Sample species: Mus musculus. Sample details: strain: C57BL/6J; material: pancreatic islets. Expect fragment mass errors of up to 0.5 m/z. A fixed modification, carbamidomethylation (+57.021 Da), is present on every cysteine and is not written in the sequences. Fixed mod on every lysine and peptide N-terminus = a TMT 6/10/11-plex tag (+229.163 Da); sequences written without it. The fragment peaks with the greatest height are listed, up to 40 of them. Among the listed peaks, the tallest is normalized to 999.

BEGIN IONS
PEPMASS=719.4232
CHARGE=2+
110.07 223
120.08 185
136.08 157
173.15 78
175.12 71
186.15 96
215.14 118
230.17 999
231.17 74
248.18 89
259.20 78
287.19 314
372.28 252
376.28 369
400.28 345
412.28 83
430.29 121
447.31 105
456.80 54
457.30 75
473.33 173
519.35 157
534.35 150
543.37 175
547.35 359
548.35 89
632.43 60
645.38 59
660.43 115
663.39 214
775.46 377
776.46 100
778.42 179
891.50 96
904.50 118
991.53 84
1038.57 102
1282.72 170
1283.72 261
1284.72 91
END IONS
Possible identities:
- LGM(+15.99)LN(+0.98)TVSK (high)
Molecular formula: C57[13C]8H114N12[15N]2O19S; Theoretical neutral mass: 1436.8314 Da; Species: Mus musculus
Peak labels: {"a2": 372.28, "y1": 376.28, "b2": 400.28, "a3": 519.35, "b3": 547.35, "a4": 632.43, "y4-H2O": 645.38, "b4": 660.43, "y4": 663.39, "b5": 775.46, "b5 isotope": 776.46, "y5": 778.42, "y6": 891.50, "y7": 1038.57}